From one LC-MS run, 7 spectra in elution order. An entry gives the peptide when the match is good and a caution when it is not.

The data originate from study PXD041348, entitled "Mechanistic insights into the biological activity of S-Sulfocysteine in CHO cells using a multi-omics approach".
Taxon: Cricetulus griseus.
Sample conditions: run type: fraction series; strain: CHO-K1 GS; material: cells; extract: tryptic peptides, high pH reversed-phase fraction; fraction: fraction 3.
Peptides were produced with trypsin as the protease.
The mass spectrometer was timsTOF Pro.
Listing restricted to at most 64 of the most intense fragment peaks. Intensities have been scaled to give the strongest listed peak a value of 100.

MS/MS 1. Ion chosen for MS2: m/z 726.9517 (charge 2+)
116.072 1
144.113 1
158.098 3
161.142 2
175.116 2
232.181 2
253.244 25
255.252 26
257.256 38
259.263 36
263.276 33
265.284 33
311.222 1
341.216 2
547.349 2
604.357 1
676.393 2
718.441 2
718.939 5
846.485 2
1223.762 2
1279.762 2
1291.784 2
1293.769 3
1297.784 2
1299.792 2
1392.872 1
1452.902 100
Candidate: [+304.2071]-LEEVAK[+304.2071]R (highly likely, 90%)
Calculated mass: 1451.8957 Da | Bonds covered: 4 of 6 | Protein's organism: Cricetulus griseus
Fragment ions: 175.116 (y1+), 547.349 (b2+), 676.393 (b3+), 846.485 (b5+), 718.441 (p-NH3++), 1452.902 (p+)

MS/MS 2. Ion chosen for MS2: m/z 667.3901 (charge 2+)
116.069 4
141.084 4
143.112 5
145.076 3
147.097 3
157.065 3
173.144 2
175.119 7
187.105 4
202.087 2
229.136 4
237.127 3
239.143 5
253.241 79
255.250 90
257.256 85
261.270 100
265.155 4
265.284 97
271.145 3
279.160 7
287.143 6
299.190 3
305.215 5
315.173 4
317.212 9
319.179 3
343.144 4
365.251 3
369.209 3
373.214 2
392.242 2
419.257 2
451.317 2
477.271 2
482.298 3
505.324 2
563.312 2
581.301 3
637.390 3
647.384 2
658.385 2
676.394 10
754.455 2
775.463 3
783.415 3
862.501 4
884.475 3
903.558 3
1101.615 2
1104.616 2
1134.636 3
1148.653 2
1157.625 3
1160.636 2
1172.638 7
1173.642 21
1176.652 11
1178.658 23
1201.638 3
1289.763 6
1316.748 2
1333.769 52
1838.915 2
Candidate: [+304.2071]-NSGLVSVTPR (highly likely, 90%)
Calculated mass: 1332.7686 Da | Bonds covered: 7 of 9
Fragment ions: 175.119 (y1+), 373.214 (y3+), 658.385 (y6+), 419.257 (b1+), 563.312 (b3+), 676.394 (b4+), 775.463 (b5+), 862.501 (b6+), 1333.769 (p+), 305.215 (whole tag)

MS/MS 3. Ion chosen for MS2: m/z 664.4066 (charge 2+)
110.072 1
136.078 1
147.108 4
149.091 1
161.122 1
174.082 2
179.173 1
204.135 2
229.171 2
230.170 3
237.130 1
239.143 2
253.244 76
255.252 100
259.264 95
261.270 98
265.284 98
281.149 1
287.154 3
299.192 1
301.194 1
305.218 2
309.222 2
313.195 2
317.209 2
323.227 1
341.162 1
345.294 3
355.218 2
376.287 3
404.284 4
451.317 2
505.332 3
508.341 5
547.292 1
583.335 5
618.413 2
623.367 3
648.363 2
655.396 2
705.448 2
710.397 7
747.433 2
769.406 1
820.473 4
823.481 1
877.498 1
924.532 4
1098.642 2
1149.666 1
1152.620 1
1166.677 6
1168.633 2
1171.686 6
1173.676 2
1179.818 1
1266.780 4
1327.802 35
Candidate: [+304.2071]-VTISDGK[+304.2071] (highly likely, 90%)
Calculated mass: 1326.8004 Da | Bonds covered: 6 of 6
Fragment ions: 451.317 (y1+), 508.341 (y2+), 623.367 (y3+), 710.397 (y4+), 823.481 (y5+), 924.532 (y6+), 404.284 (b1+), 505.332 (b2+), 618.413 (b3+), 705.448 (b4+), 820.473 (b5+), 877.498 (b6+), 376.287 (a1+), 655.396 (p-H2O++), 1327.802 (p+)

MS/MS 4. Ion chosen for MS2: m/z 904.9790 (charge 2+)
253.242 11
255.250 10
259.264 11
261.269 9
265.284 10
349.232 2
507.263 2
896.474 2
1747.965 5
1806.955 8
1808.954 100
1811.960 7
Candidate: [+304.2071]-LQIQGQTNDANFR (about even, 60%)
Fragment ions: 507.263 (y4+), 896.474 (p-NH3++), 1808.954 (p+)

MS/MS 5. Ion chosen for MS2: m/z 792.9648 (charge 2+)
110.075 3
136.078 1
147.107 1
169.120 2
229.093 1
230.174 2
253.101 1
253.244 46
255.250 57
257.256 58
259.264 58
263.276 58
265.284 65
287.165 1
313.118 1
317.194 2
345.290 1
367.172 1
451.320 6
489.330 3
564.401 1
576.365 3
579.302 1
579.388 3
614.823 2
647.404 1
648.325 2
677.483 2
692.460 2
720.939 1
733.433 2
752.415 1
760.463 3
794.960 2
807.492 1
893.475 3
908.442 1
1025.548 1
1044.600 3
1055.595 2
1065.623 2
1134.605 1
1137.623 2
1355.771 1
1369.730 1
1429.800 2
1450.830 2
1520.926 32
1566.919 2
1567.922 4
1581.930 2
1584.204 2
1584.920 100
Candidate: [+304.2071]-ALSAMDLQK[+304.2071] (highly likely, 90%)
Calculated mass: 1583.9202 Da | Bonds covered: 7 of 8 | Protein's organism: Cricetulus griseus
Fragment ions: 451.320 (y1+), 579.388 (y2+), 692.460 (y3+), 807.492 (y4+), 489.330 (b2+), 576.365 (b3+), 647.404 (b4+), 893.475 (b6+), 1134.605 (b8+), 1584.920 (p+)

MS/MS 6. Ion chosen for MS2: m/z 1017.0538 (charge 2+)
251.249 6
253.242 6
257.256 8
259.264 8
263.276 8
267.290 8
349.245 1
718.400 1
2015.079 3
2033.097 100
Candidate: [+304.2071]-VANEPILAFTQGSPER (about even, 60%)
Fragment ions: 718.400 (b4+), 2033.097 (p+)

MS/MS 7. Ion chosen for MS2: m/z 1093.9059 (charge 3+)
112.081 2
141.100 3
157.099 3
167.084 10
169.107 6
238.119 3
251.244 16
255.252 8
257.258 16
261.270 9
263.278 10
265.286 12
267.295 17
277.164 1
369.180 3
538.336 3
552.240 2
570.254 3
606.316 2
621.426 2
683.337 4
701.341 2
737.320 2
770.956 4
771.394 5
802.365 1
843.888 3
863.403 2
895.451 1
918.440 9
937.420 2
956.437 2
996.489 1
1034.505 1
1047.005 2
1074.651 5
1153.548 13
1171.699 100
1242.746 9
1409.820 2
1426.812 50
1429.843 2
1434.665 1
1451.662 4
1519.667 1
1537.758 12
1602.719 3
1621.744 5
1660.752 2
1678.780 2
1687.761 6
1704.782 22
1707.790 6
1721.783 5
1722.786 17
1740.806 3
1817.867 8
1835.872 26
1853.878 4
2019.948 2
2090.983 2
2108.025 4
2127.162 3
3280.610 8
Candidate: [+304.2071]-WDYPEGTPSGGSTTLPSAPPPASTGLK[+304.2071] (highly likely, 90%)
Calculated mass: 3278.6956 Da | Bonds covered: 9 of 26 | Protein's organism: Cricetulus griseus
Fragment ions: 621.426 (y3+), 1074.651 (y8+), 1171.699 (y9+), 1242.746 (y10+), 1426.812 (y12+), 2127.162 (y20+), 606.316 (b2+), 1153.548 (b7+), 1451.662 (b11+), 1740.806 (b14+), 1853.878 (b15+), 1409.820 (y12-NH3+), 1034.505 (b6-H2O+), 1621.744 (b13-H2O+), 1722.786 (b14-H2O+), 1835.872 (b15-H2O+), 2019.948 (b17-H2O+), 2090.983 (b18-H2O+)